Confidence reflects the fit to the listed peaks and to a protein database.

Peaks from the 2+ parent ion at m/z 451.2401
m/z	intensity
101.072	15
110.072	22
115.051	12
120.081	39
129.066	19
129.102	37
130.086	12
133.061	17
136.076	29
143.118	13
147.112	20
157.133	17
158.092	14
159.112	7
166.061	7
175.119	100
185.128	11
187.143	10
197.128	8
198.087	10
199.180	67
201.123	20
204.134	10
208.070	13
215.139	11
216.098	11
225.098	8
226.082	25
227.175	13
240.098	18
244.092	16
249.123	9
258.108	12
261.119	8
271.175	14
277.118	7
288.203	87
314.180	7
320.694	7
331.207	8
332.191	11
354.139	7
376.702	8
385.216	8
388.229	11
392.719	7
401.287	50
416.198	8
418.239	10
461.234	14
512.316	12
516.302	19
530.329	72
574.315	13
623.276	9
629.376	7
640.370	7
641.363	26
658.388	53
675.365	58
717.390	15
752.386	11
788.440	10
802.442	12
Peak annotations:
  175.119 y1 +R
  288.203 y2 +L
  401.287 y3 +L
  530.329 y4 +E
  158.092 y1-NH3
  271.175 y2-NH3
  512.316 y4-H2O
  641.363 y5-H2O
  385.216 y6-H2O²⁺
  225.098 b2-H2O
  226.082 b2-NH3
  354.139 b3-H2O
  101.072 immonium Q
Putative peptide: NQEELLR
P(correct): 0.45
Runners-up: NEQELLR - 0.45
The order of two neighbouring residues is in doubt.

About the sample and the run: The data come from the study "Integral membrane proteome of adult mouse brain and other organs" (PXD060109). Derived from Mus musculus. The sample: genotype: wild type; material: spleen; extract: integral membrane fraction (carbonate-extracted); time: adult. Digested with trypsin.